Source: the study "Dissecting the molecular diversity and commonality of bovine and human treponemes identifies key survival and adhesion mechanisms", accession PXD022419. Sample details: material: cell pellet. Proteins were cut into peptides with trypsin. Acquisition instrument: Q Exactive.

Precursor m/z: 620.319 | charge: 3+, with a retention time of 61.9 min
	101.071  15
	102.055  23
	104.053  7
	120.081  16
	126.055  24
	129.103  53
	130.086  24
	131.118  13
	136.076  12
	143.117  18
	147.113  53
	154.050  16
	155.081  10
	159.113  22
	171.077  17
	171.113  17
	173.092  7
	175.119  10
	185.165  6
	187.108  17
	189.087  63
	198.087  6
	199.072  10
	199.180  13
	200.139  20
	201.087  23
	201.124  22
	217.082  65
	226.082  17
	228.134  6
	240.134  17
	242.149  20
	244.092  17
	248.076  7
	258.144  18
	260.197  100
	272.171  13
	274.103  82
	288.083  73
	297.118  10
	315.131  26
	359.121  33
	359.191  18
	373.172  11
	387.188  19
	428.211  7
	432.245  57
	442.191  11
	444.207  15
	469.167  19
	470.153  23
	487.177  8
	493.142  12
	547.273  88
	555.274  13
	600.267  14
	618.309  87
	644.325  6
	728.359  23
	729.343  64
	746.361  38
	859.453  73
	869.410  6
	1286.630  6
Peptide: SEGLSVAENILQAN(deam)GDIK
Est. probability: 0.99
PTMs: deamidation on N14; Formula: C78H131N21O31; Cleavages seen: 11 of 17; Measured neutral mass: 1857.935 Da; Order not fixed by the main ion series: S1-E2, S5-A7, E8-I10, G15-D16
Fragment assignments: 101.071 = imm Q, 102.055 = imm E, 129.103 = y1-H2O, 130.086 = y1-NH3, 143.117 = int(GL-CO), 147.113 = y1, 159.113 = int(SV-CO), 171.113 = int(GL), 173.092 = int(AE-CO), 187.108 = int(SV), 189.087 = a2, 199.072 = b2-H2O, 200.139 = int(NI-CO), 201.087 = int(AE), 201.124 = int(LS), 217.082 = b2, 226.082 = int(EN-H2O), 228.134 = int(NI), 240.134 = int(GLS-H2O), 242.149 = int(LQ), 244.092 = int(EN), 258.144 = int(GLS), 260.197 = y2, 274.103 = b3, 288.083 = int(N(deam)GD), 297.118 = int(AEN-H2O), 315.131 = int(AEN), 359.121 = int(AN(deam)GD), 359.191 = a4, 387.188 = b4, 428.211 = int(AENI), 432.245 = y4, 547.273 = y5, 555.274 = b6-H2O, 618.309 = y6, 644.325 = b7, 728.359 = y7-H2O, 729.343 = y7-NH3, 746.361 = y7, 859.453 = y8